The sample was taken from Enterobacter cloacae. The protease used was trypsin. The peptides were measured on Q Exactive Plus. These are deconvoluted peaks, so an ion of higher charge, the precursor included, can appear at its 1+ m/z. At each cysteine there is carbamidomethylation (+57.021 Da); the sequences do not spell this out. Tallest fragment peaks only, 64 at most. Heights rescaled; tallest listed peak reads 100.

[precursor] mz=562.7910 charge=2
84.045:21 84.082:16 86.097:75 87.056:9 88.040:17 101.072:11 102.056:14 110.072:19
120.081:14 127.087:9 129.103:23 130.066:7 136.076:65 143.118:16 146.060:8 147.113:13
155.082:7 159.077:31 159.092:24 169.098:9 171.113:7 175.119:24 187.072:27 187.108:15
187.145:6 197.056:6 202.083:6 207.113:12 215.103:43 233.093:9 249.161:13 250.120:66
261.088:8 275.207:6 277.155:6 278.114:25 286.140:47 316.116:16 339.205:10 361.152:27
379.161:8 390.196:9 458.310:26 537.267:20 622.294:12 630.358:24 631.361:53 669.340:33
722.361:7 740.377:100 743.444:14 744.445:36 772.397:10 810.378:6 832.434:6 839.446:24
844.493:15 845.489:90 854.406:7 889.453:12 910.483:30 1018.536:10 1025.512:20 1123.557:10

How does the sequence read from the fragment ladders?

The precursor's neutral mass is 1123.567 Da, given m/z 562.7910 and charge 2+.

y ions: C-terminus first, starting mass water plus a proton (19.018):
y1 175.119: +156.101 = R
y ion 669.340: +494.221 = a gap, not read here
y ion 740.377: +71.037 = A
y ion 839.446: +99.069 = V
y ion 910.483: +71.037 = A
y ion 1025.512: +115.029 = D
Beyond the last y ion, up to the whole peptide (MH+): 99.06 = V

From the N-terminus, the b series, with one proton (1.007) as its origin:
b2 215.103: +214.096 = possibly D + V (order not shown)
b3 286.140: +71.037 = A

These singly charged ions give only part of the sequence: VDAVA<494.221>R.

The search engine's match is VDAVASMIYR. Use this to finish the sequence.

The gap of 494.221 is SMIY, calculated 494.220.
Total: 1123.570 Da calculated, 1123.567 Da from the precursor.

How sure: 0.99
Ions assigned: y(6) 740.377, imm L/I 86.097, imm Y 136.076, b(3) 286.140, b(2) 215.103, y(5) 669.340, y(8) 910.483, y(7) 839.446, y(1) 175.119, y(9) 1025.512, imm D 88.040, a(2) 187.108, y(6)-H2O 722.361